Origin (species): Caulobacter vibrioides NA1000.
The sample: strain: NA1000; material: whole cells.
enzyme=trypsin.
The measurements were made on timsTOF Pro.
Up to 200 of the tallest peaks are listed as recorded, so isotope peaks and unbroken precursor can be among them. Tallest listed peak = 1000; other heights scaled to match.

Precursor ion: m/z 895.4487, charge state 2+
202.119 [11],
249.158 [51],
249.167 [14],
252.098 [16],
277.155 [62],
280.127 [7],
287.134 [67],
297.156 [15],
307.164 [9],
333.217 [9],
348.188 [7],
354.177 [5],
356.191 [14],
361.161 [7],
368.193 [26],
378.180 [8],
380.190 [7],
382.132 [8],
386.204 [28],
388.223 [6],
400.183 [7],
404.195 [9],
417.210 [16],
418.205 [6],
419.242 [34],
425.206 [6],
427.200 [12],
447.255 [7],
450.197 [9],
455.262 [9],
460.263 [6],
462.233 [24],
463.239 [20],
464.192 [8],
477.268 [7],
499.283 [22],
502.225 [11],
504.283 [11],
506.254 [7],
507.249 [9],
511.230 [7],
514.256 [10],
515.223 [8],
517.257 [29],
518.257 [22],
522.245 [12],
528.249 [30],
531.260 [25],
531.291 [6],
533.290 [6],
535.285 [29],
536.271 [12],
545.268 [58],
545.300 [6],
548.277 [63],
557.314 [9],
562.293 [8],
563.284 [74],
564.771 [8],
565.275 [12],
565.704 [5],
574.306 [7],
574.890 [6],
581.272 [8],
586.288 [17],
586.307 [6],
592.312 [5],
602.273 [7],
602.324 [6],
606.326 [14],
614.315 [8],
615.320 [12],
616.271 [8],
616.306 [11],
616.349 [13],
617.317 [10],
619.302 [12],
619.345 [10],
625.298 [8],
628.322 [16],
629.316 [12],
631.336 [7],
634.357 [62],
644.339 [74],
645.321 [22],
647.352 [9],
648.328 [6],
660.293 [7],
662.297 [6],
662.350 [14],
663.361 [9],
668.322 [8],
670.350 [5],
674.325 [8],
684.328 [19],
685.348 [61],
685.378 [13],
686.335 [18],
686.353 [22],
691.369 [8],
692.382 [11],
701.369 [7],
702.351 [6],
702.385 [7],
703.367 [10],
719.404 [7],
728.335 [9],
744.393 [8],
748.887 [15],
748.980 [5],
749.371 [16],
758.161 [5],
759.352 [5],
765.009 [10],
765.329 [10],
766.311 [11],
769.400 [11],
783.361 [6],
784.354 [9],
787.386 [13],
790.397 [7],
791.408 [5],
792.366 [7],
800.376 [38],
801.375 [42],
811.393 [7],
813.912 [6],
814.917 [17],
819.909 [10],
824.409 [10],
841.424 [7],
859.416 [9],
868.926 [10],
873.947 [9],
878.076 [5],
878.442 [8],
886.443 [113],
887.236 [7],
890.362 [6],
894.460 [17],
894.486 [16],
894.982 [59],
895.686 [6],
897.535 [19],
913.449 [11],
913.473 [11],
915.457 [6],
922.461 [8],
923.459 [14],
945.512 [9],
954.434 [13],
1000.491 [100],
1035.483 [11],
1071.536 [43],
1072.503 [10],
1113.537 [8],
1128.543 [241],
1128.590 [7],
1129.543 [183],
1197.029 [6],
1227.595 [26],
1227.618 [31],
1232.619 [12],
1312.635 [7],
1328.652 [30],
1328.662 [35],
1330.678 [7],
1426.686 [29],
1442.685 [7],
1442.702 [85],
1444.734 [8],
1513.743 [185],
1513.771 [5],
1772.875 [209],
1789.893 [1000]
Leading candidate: YIANTVGASIDHELMR
Assignment confidence: 99%
Runners-up: none
Modified residues: none
Elemental formula: C77H124N22O25S
Theoretical neutral mass: 1788.8829 Da
Matched intensity: 64%
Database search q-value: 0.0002
From protein: Beta-barrel porin type 2 (CCNA_00162, A0A0H3C3X1)
Organism: Caulobacter vibrioides
Precursor neutral mass: 1788.883 Da
Termini: one end was not made by the enzyme
Residues the ladder does not order: L14-R16
Identified fragments: 249.158 a2 | 277.155 b2 | 287.134 ANT internal | 348.188 b3 | 380.190 HEL internal | 386.204 ANTV internal | 419.242 y3 | 462.233 b4 | 531.260 y4-NH3 | 535.285 a5 | 536.271 y9++ | 545.268 b5-H2O | 548.277 y4 | 563.284 b5 | 564.771 y10++ | 614.315 y11++ | 634.357 a6 | 644.339 b6-H2O | 645.321 b6-NH3 | 662.350 b6 | 668.322 y5-NH3 | 685.348 y5 | 686.335 b13++ | 686.353 y5 iso1 | 701.369 b7-H2O | 702.351 b7-NH3 | 783.361 y6-NH3 | 790.397 b8 | 800.376 y6 | 813.912 y15++ | 859.416 b9-H2O | 886.443 precursor-H2O++ | 913.449 y7 | 1000.491 y8 | 1071.536 y9 | 1128.543 y10 | 1129.543 y10 iso1 | 1227.618 y11 | 1328.662 y12 | 1442.702 y13 | 1513.743 y14 | 1789.893 precursor